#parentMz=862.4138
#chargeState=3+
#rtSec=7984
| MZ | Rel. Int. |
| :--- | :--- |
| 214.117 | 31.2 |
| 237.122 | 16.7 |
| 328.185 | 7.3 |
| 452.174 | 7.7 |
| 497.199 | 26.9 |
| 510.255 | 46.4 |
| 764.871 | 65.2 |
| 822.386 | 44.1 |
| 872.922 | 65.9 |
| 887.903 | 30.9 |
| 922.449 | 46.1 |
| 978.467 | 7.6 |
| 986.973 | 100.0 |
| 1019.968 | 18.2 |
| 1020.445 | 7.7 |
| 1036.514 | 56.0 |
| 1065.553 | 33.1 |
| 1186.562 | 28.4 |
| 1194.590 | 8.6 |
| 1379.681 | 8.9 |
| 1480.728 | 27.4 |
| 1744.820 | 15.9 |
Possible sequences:
1) VNGNEVEVTYTNAEGEQKITFDK (0.99)
Modifications: none; Molecular formula: C111H173N29O42; Calculated monoisotopic mass: 2584.2293 Da; Precursor mass error: -3.8 ppm; Intensity explained: 79%; Neutral mass: 2584.220 Da; Stretches of unproven order: V1-N2, G3-E5, N12-A13, G15-I19, T20-K23
Peak annotations:
214.12	b(2)
328.19	internal-VEV
497.20	b(5)-NH3
510.26	y(4)
822.39	y(14)^2+
872.92	y(15)^2+
922.45	y(16)^2+
978.47	y(17)-NH3^2+
986.97	y(17)^2+
1036.51	y(18)^2+
1065.55	y(9)
1186.56	y(21)^2+
1194.59	y(10)
1379.68	y(12)
1480.73	y(13)
1744.82	y(15)

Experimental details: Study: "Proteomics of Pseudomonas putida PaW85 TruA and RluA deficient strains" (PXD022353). Sample from Pseudomonas putida KT2440. Experimental condition: strain: PaW85 (KT2440 isogenic); material: whole cells; genotype: rluA deletion; medium: M9 glucose + casamino acids; time: mid-log phase. Digest: trypsin. Instrument: LTQ Orbitrap XL.